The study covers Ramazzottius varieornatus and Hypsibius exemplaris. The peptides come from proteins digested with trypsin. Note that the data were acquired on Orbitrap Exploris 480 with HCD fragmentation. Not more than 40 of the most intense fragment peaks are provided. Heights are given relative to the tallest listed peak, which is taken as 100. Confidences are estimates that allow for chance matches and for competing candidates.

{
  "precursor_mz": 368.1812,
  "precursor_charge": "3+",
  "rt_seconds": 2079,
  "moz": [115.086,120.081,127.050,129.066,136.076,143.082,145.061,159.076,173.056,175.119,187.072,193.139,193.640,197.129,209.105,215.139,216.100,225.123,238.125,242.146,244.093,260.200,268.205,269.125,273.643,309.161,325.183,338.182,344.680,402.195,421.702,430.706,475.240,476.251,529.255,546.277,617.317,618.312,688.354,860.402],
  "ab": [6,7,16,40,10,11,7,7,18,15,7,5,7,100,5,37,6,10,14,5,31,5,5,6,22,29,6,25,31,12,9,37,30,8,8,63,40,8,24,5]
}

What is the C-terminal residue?
Arginine [R].

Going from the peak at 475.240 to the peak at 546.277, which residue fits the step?
The match is alanine (A): gap 71.037, residue mass 71.037.

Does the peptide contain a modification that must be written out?
No.

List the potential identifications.
EIGDAAAHYR 0.99

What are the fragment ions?
y4 at 546.28, y5 at 617.32, a2 at 215.14, y8++ at 430.71, y6++ at 344.68, int. GDA at 244.09, y3 at 475.24, y5++ at 309.16, y2 at 338.18, y6 at 688.35, y4++ at 273.64, int. GD at 173.06, y1 at 175.12, y3++ at 238.13, y7++ at 402.20, int. AA at 143.08, b2-H2O at 225.12, imm Y at 136.08, y8-H2O++ at 421.70, y4-NH3 at 529.26, int. GD-CO at 145.06, int. DA-CO at 159.08, int. DA at 187.07, int. AA-CO at 115.09, y8 at 860.40, int. AH at 209.11

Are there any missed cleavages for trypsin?
No missed sites.

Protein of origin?
Aconitate hydratase, mitochondrial (BV898_13233, A0A1W0WBG3, Hypsibius exemplaris), residues 321 to 330.

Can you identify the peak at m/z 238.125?
m/z 238.125 is assigned as y3++, that is, the last 3 residues (HYR), charge 2+.

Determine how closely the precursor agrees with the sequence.
theoretical_mz=368.1807; error=+1.3 ppm.